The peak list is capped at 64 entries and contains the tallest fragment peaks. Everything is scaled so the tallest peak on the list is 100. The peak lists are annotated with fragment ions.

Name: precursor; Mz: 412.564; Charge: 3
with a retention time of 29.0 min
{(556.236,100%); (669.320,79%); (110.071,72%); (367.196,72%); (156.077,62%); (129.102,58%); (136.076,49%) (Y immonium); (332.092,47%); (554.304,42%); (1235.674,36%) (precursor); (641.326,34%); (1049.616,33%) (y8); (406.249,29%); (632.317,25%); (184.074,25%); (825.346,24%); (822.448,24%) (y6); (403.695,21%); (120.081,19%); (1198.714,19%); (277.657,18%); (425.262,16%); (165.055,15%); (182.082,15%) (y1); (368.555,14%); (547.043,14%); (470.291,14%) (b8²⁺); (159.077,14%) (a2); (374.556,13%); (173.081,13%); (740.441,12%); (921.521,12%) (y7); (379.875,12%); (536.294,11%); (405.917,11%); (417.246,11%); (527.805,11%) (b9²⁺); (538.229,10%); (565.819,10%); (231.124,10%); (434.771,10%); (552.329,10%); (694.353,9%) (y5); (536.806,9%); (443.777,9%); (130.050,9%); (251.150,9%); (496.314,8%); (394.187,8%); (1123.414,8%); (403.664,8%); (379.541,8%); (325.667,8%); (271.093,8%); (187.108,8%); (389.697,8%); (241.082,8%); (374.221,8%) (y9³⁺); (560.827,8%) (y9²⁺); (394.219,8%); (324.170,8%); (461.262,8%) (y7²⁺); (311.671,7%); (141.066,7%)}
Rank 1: DAKVKQRIDY
Estimated probability: 90%
Elemental formula: C54H90N16O17
Calculated monoisotopic mass: 1234.6670 Da
Bonds covered: 7 of 9
Protein match: Unconventional myosin-Ic (MYO1C, O00159)
Protein's organism: Homo sapiens
Order taken from the database: Q6-I8

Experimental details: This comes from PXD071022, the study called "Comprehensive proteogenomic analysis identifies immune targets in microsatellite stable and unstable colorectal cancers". Taxon: Homo sapiens. Experimental condition: material: primary tumor tissue (colon); clinical group: colorectal signet ring cell carcinoma; extract: HLA class I peptides (W6/32 immunoprecipitation). Which protease was used? None; the peptides were measured undigested. Spectra from Orbitrap Ascend.